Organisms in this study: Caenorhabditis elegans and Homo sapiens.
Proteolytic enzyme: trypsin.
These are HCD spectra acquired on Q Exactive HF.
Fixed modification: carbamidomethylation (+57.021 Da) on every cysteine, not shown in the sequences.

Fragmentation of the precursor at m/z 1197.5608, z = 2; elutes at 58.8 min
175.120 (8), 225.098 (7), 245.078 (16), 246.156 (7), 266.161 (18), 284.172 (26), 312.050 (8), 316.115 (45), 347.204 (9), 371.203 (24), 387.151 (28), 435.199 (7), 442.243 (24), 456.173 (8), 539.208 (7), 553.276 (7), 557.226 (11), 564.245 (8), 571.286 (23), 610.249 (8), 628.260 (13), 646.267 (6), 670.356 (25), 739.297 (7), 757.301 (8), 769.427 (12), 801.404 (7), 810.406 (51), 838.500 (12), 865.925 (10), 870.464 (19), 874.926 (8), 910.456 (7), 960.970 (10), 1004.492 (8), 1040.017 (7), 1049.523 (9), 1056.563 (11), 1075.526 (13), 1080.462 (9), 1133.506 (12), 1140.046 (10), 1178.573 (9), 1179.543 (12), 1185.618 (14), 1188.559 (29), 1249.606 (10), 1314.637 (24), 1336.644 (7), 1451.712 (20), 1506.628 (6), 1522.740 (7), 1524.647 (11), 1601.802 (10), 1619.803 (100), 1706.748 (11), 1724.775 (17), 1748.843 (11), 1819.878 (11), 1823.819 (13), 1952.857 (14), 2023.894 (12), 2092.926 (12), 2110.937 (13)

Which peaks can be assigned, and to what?
ion	m/z
y2 +HK	284.172
y3 +S	371.203
y4 +A	442.243
y5 +E	571.286
y6 +V	670.356
y7 +V	769.427
y8 +T	870.464
y10 +SV	1056.563
y11 +E	1185.618
y12 +E	1314.637
y13 +H	1451.712
y14 +A	1522.740
y15 +P	1619.803
y15^2+	810.406
y16 +E	1748.843
y16^2+	874.926
y17 +A	1819.878
y17^2+	910.456
y18^2+ +T	960.970
y19^2+ +S	1004.492
y20^2+ +A	1040.017
y21^2+ +A	1075.526
y22^2+ +E	1140.046
b2 +DE	245.078
b3 +A	316.115
b4 +A	387.151
b7 +STA	646.267
b11	1080.462
b15	1524.647
b17 +TV	1724.775
b18 +V	1823.819
b19 +E	1952.857
b20 +A	2023.894
b21 +S	2110.937
y2-18	266.161
y5-18	553.276
y15-18	1601.802
y15-18^2+	801.404
y16-18^2+	865.925
b5-18	456.173
b6-18	557.226
b7-18	628.260
b8-18	757.301
b15-18	1506.628
b17-18	1706.748
b21-18	2092.926
precursor-18^2+	1188.559
int. SH	225.098
int. EPAH	435.199
int. PAHEE	564.245

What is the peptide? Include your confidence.
DEAASTAEPAHEESVTVVEASHK
Estimated probability: 99%
Also possible: -

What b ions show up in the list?
b2, b3, b4, b7, b11, b15, b17, b18, b19, b20 and b21.

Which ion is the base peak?
The signal at m/z 1619.803 is annotated y15: the last 15 residues (PAHEESVTVVEASHK), charge 1+.